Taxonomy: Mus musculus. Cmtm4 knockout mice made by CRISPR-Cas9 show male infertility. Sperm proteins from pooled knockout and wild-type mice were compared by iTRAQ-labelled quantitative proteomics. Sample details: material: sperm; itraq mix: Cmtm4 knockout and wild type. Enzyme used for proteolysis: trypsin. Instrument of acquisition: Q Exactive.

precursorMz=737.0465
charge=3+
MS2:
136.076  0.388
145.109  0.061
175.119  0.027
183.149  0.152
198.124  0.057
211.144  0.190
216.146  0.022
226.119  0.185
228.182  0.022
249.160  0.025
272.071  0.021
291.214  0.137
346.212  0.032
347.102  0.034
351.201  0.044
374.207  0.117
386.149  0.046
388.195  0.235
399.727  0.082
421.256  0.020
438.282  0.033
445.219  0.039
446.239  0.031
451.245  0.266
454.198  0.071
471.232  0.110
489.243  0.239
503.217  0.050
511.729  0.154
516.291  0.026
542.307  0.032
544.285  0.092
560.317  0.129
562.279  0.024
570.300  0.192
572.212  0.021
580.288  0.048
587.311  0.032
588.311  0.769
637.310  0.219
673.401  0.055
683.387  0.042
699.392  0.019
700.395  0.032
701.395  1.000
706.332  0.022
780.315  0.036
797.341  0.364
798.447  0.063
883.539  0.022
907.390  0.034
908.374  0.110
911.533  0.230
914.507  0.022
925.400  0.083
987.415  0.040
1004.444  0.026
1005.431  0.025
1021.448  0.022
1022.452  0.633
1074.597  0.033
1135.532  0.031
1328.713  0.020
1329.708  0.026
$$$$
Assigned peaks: 291.214 y1 +K(+144.10), 451.245 y2 +C(+57.02), 580.288 y3 +E, 637.310 y4 +G, 797.341 y5 +C(+57.02), 925.400 y6 +Q, 1022.452 y7 +P, 511.729 y7++, 1135.532 y8 +I, 216.146 b1 +(+144.10)-A, 388.195 b3 +GD, 489.243 b4 +T, 588.311 b5 +V, 701.395 b6 +I, 798.447 b7 +P, 911.533 b8 +L, 1074.597 b9 +Y, 562.279 y3-H2O, 780.315 y5-NH3, 907.390 y6-H2O, 908.374 y6-NH3, 454.198 y6-H2O++, 1004.444 y7-H2O, 1005.431 y7-NH3, 503.217 y7-NH3++, 471.232 b4-H2O, 570.300 b5-H2O, 683.387 b6-H2O, 560.317 a5, 673.401 a6, 883.539 a8, 183.149 int IP-CO, 198.124 int PQ-CO, 211.144 int IP, 226.119 int PQ, 347.102 int C(+57.02)GE, 374.207 int PLY, 386.149 int PQC(+57.02), 572.212 int PQC(+57.02)GE, 136.076 immonium Y, 145.109 intact tag
Peptide matches:
* (+144.10)-AGDTVIPLYIPQC(+57.02)GEC(+57.02)K(+144.10): secure, 99%
PTMs: an iTRAQ 4-plex tag on the N-terminus, carbamidomethylation on C13, carbamidomethylation on C16 and an iTRAQ 4-plex tag on K17 | Molecular formula: C91[13C]6H157N23[15N]2O29S2 | Bonds covered: 15 of 16 | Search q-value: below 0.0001 | Protein match: Alcohol dehydrogenase class-3 (Adh5, P28474) | Protein positions: 85-101 | Protein's organism: Mus musculus | Measured neutral mass: 2208.118 Da